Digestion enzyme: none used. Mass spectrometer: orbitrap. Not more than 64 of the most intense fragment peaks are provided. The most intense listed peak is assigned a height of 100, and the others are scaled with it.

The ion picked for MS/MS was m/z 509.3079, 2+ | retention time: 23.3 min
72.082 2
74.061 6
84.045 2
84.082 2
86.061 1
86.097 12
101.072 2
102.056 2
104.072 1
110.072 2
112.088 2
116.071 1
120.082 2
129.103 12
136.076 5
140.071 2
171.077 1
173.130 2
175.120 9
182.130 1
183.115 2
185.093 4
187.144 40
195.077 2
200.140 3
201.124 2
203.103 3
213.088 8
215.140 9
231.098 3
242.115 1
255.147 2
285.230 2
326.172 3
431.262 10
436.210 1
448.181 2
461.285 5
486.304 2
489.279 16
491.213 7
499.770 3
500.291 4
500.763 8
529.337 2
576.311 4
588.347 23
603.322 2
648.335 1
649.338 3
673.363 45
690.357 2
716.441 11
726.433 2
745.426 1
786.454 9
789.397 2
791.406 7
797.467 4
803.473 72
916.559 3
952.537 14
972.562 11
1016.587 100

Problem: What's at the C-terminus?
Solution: Arginine, i.e. R.

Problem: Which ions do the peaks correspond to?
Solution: 175.120 is y1 +R; 489.279 is y4 +SQV; 588.347 is y5 +V; 716.441 is y6 +K; 803.473 is y7 +S; 916.559 is y8 +I; 215.140 is b2 +TI; 529.337 is b5 +SKV; 786.454 is y7-17; 74.061 is a1; 187.144 is a2; 173.130 is internal IS-28; 183.115 is internal IS-18; 201.124 is internal IS; 72.082 is imm V; 84.045 is imm Q-17; 84.082 is imm K-17; 86.097 is imm L/I; 101.072 is imm Q; 112.088 is imm R-17

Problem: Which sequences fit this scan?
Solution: TISKVSQVR - almost certain, 99%

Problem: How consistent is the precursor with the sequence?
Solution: The theoretical m/z is 509.3062, which gives an error of +3.3 ppm.

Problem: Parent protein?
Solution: WD repeat-containing protein 3 (WDR3, Q9UNX4), residues 884 to 892.